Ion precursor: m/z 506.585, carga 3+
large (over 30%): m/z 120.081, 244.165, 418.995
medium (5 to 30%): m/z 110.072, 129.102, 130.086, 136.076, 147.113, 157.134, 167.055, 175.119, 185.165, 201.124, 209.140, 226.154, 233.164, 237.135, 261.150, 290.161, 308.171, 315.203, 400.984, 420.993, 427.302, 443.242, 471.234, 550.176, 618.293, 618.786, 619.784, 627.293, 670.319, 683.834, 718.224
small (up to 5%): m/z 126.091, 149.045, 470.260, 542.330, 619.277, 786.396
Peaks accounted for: imm H = 110.072; imm F = 120.081; y1-18 = 129.102; y1-17 = 130.086; imm Y = 136.076; y1 = 147.113; a2 = 209.140; y2-18 = 226.154; b2 = 237.135; y2 = 244.165; b3-18 = 290.161; b3 = 308.171; y3 = 315.203; a4 = 443.242; b4 = 471.234; y5 = 542.330; y7 = 786.396
Peptide call: HVAYFNDENIAPK, probability 0.99
Modified residues: none; Share of listed intensity explained: 60%; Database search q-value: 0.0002; Neutral mass: 1516.733 Da

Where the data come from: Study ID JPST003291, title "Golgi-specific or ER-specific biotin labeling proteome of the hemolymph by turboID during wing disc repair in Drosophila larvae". Organism(s): Drosophila melanogaster. Larval hemolymph was collected; biotinylated proteins were captured on NeutrAvidin beads, trypsin-digested and desalted on SDB tips. Peptides ran on EASY-nLC 1200 with a C18 nano column and Q Exactive in data-dependent mode, with label-free quantification. Sample details: material: larval hemolymph; genotype: fat body Mgat2-V5-TurboID (Golgi-targeted); treatment: wing disc ablation. Digestion enzyme: trypsin. Mass spectrometer Q Exactive, fragmentation HCD.